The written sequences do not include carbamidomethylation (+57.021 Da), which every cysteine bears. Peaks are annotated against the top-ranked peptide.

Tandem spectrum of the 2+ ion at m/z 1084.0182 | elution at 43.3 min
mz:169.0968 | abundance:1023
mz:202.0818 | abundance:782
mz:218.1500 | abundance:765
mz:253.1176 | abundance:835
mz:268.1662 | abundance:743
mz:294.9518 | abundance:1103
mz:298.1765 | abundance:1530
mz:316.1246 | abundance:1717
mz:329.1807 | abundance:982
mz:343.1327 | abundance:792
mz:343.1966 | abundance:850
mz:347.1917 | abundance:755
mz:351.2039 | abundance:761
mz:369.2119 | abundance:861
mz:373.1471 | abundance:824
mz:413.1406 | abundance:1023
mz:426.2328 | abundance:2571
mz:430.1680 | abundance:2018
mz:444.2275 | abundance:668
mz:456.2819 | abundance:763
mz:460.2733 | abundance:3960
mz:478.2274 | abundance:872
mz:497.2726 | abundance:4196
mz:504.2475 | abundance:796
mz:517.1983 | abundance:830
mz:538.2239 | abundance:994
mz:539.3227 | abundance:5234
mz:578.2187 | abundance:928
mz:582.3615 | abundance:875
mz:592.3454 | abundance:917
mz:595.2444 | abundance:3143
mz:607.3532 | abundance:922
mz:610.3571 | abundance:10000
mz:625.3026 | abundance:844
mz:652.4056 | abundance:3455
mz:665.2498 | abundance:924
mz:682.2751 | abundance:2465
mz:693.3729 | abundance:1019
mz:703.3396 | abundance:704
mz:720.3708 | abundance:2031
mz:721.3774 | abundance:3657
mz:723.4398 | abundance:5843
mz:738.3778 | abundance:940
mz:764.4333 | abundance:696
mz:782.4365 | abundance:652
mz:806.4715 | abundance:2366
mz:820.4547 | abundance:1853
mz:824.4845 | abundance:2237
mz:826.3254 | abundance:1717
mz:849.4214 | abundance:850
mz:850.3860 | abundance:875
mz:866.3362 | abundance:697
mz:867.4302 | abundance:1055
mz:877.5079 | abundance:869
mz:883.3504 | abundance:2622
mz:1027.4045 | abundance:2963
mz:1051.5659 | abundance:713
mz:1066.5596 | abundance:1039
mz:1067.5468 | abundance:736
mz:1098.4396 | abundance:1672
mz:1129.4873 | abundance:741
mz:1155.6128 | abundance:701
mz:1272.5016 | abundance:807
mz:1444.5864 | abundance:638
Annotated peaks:
- b2, 169.0968
- internal-NS, 202.0818
- y2, 253.1176
- b3, 268.1662
- internal-PVT, 298.1765
- internal-GGNS, 316.1246
- internal-VTGA, 329.1807
- internal-TGAL, 343.1966
- b4-18, 351.2039
- b4, 369.2119
- b5, 426.2328
- b6, 497.2726
- y6, 538.2239
- y7-17, 578.2187
- a7, 582.3615
- b7-18, 592.3454
- y7, 595.2444
- b7, 610.3571
- y8-17, 665.2498
- y8, 682.2751
- b8, 723.4398
- b9-18, 806.4715
- b9, 824.4845
- y10, 826.3254
- b10-18, 877.5079
- y11, 883.3504
- y13, 1027.4045
- b12-18, 1051.5659
- y14, 1098.4396
- y16, 1272.5016
- y18, 1444.5864
Proposed sequence: APVTGALITASSAGSGGSSGGGGNSF (firm)
Precursor error: +1.4 ppm | Share of listed intensity explained: 58% | Protein: H2.0-like homeobox protein (HLX, Q14774) | Residues: 409-434

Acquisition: The sample analysed here came from Homo sapiens. Fragmentation: HCD.